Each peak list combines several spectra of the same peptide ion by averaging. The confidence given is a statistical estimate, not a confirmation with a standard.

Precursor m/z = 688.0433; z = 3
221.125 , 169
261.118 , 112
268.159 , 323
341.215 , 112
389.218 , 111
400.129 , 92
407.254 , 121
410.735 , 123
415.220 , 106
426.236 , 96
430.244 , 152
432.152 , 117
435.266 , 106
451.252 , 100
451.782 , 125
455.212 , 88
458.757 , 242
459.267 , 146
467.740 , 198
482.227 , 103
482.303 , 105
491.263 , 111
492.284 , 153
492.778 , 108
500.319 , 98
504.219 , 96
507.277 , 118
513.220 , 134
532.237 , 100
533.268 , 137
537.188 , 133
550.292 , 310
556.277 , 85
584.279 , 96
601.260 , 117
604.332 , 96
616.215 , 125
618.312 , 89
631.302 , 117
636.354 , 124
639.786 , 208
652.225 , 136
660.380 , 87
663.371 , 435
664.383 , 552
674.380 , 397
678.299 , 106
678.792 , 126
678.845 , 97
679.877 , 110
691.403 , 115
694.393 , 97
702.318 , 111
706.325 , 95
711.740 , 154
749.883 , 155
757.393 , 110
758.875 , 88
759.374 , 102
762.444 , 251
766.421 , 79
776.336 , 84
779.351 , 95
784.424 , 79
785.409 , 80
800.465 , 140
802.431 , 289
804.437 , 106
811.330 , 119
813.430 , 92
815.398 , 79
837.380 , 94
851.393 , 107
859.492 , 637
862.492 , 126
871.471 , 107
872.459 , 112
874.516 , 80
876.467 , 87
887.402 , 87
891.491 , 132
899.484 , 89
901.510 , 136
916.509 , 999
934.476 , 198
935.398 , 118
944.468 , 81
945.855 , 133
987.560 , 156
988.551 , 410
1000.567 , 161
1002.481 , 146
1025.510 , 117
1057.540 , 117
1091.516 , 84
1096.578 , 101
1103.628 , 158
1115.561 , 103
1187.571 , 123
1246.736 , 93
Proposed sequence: LATFLQQC[Carbamidomethyl]LAGPVLDLFR, probability 99%
Mods: carbamidomethylation on C8
Theoretical neutral mass: 2061.1081 Da
Cleavages seen: 10 of 17
Order not fixed by the main ion series: L1-L5, C8-L9, L16-R18
Annotation:
268.16	b3-H2O
389.22	int. FLQ
415.22	b4-H2O
430.24	y7²⁺
435.27	y3
458.76	y8²⁺
533.27	y4-NH3
550.29	y4
663.37	y5
674.38	b6
749.88	y13-H2O²⁺
758.88	y13²⁺
759.37	y13²⁺ isotope
762.44	y6
784.42	b7-H2O
785.41	b7-NH3
802.43	b7
859.49	y7
899.48	y8-NH3
916.51	y8
944.47	b8-H2O
987.56	y9
1057.54	b9-H2O

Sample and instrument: Material from Zea mays was analysed. Fragmentation type: CID.